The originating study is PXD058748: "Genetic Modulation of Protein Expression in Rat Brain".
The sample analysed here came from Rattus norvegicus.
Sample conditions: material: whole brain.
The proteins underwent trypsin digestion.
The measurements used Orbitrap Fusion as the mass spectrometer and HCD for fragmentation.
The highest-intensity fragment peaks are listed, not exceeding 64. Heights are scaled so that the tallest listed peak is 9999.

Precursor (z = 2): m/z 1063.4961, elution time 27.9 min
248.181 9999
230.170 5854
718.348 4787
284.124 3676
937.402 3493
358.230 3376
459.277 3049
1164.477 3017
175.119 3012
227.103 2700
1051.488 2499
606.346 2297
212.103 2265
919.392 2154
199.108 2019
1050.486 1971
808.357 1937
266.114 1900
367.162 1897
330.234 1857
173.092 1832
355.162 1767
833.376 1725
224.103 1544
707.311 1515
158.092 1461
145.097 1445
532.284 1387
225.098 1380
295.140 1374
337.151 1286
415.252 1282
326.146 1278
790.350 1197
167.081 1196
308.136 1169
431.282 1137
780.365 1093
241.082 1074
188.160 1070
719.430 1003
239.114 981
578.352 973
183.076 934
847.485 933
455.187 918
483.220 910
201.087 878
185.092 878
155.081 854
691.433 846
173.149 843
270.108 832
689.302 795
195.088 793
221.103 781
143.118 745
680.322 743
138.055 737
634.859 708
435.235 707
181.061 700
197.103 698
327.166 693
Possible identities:
1) [TMT6plex]-QTFLQDSEDDGETAAGGR - 99%
PTMs: a TMT 6/10/11-plex tag on the N-terminus
Chemical formula: C84[13C]4H137N24[15N]O36
Precursor mass error: +0.7 ppm
Protein's organism: Rattus norvegicus
Observed mass: 2124.978 Da
Order not shown by the fragments: S7-D9, G11-E12, T13-G17
Marked peaks:
248.181 9999 "none"
230.170 5854 "cleaved tag"
718.348 4787 "y8"
284.124 3676 "none"
937.402 3493 "none"
358.230 3376 "b1"
459.277 3049 "b2"
1164.477 3017 "y12"
175.119 3012 "y1"
227.103 2700 "none"
1051.488 2499 "none"
606.346 2297 "b3"
212.103 2265 "none"
919.392 2154 "none"
199.108 2019 "none"
1050.486 1971 "none"
808.357 1937 "none"
266.114 1900 "none"
367.162 1897 "none"
330.234 1857 "a1"
173.092 1832 "none"
355.162 1767 "none"
833.376 1725 "y9"
224.103 1544 "none"
707.311 1515 "none"
158.092 1461 "y1-NH3"
145.097 1445 "none"
532.284 1387 "y6"
225.098 1380 "none"
295.140 1374 "none"
337.151 1286 "none"
415.252 1282 "none"
326.146 1278 "none"
790.350 1197 "none"
167.081 1196 "none"
308.136 1169 "none"
431.282 1137 "a2"
780.365 1093 "none"
241.082 1074 "none"
188.160 1070 "none"
719.430 1003 "b4"
239.114 981 "none"
578.352 973 "a3"
183.076 934 "none"
847.485 933 "b5"
455.187 918 "none"
483.220 910 "none"
201.087 878 "none"
185.092 878 "none"
155.081 854 "none"
691.433 846 "a4"
173.149 843 "none"
270.108 832 "none"
689.302 795 "none"
195.088 793 "none"
221.103 781 "none"
143.118 745 "none"
680.322 743 "none"
138.055 737 "none"
634.859 708 "none"
435.235 707 "none"
181.061 700 "none"
197.103 698 "none"
327.166 693 "none"